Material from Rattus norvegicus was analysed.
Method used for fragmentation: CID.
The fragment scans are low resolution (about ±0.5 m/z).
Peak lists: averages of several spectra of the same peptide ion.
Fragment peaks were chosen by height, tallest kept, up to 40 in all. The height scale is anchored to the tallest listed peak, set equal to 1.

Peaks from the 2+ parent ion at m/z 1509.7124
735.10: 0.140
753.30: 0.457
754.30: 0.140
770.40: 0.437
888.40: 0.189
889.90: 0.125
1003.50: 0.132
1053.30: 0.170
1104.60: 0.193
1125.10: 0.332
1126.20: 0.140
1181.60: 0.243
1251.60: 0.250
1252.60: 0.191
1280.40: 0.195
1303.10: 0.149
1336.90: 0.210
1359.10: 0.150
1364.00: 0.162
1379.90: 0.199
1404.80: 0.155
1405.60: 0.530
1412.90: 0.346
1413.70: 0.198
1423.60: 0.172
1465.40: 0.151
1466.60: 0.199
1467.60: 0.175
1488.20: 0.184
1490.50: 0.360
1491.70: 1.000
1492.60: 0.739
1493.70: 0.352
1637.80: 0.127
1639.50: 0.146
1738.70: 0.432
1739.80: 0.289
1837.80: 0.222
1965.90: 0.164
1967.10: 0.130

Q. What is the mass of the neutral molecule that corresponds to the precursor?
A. 3017.410 Da, the result of (m/z minus 1.00728) times 2.

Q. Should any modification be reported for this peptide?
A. No.

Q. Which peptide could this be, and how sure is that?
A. GDELQNIPGEQVTEEQFTDEQGNIVTK [confident, 99%]

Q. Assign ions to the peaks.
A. y8 = 888.40 | y9 = 1003.50 | y10 = 1104.60 | y11 = 1251.60 | y12 = 1379.90 | y14 = 1637.80 | y15 = 1738.70 | y16 = 1837.80 | y17 = 1965.90 | y20(2+) = 1125.10 | y23(2+) = 1303.10 | y24(2+) = 1359.10 | y25(2+) = 1423.60 | b7 = 770.40 | b10 = 1053.30 | b11 = 1181.60 | b12 = 1280.40 | b15 = 1639.50 | y13-NH3 = 1491.70 | b7-NH3 = 753.30 | b7-NH3+i = 754.30 | y13-NH3+i = 1492.60 | y15+i = 1739.80 | y17+i = 1967.10